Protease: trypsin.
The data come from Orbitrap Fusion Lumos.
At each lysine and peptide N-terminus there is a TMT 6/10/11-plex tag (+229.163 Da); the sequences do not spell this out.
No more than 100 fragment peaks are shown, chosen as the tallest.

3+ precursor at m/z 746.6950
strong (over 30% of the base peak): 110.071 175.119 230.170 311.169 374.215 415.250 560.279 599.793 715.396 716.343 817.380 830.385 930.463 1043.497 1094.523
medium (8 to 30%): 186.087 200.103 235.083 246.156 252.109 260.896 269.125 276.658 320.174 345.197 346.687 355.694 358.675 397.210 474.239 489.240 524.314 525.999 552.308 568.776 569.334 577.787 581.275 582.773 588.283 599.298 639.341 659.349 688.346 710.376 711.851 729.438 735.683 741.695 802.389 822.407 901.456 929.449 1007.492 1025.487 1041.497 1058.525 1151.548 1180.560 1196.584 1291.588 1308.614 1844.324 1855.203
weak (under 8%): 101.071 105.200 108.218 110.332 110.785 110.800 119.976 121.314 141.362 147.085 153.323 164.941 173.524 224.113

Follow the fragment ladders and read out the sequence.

Precursor m/z 746.6950, charge 3+, neutral mass 2237.063 Da.

y ions read from the C-terminal end; the starting point is water plus a proton (19.018):
y1 175.119: +156.101 = R
y3 374.215: +199.096 = perhaps A + Q (order unknown)
y4 489.240: +115.025 = D
y? 817.380: +328.140 = unidentified residues
y? 930.463: +113.083 = L/I
y? 1058.525: +128.062 = Q
Intact peptide (MH+) less the final y ion: 1179.55 = unidentified residues

b ladder as read from the N-terminus, with a proton (1.007) as the base:
b1 345.197: +344.190 = D with the terminal +229.16
b2 474.239: +129.042 = E
b3 588.283: +114.044 = N
b4 716.343: +128.060 = Q
b5 830.385: +114.042 = N
b6 929.449: +99.064 = V
b7 1043.497: +114.048 = N
b8 1180.560: +137.063 = H
b9 1308.614: +128.054 = Q

Sequence with mass gaps: DENQNVNHQL<328.140>D<199.096>R. L = Leu or Ile.

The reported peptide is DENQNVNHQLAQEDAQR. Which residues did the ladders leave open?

- AQE: calculated 328.138, observed 328.140
- AQ: calculated 199.096, observed 199.096
Total: 2237.062 Da calculated, 2237.063 Da from the precursor.

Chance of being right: 0.99
Explained peaks:
immonium Q 101.07
immonium H 110.07
y1 175.12
int(AQ) 200.10
int(NH-28) 224.11
cleaved tag 230.17
int(NH) 252.11
b1 345.20
y3 374.22
b2 474.24
y4 489.24
b3 588.28
a4 688.35
b4 716.34
b12-17^2 802.39
y7 817.38
b5 830.39
a6 901.46
b6 929.45
y8 930.46
b7-18 1025.49
y9-17 1041.50
b7 1043.50
y9 1058.53
b8 1180.56
b9-17 1291.59
b9 1308.61